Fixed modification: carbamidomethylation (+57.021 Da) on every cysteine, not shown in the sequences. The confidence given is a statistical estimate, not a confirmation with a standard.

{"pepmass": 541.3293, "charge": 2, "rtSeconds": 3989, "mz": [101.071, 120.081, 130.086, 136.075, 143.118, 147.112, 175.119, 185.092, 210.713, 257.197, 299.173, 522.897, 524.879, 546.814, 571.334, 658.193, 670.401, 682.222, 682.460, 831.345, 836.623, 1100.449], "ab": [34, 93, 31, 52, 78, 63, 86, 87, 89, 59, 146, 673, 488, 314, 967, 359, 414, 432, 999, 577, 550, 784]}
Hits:
1. AVQLVPWIR	0.99
Precursor mass error: -0.3 ppm
Share of listed intensity explained: 23%
Backbone bonds with an ion: 4 of 8
Protein: Small-subunit processome Utp12 domain-containing protein (CHLRE_12g538500v5, A0A2K3D5C1)
Taxon: Chlamydomonas reinhardtii
Peak labels:
- y4, 571.334
- y5, 670.401
- b3, 299.173
- y1, 175.119
- a2, 143.118
- imm(Q), 101.071

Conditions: Sample: Chlamydomonas reinhardtii. Conditions of this sample: material: cells, membrane-enriched pellet; treatment: UV-B; time: 16 h; medium: High Salt Medium. The digesting enzyme was trypsin. Note that the instrument was Q Exactive HF.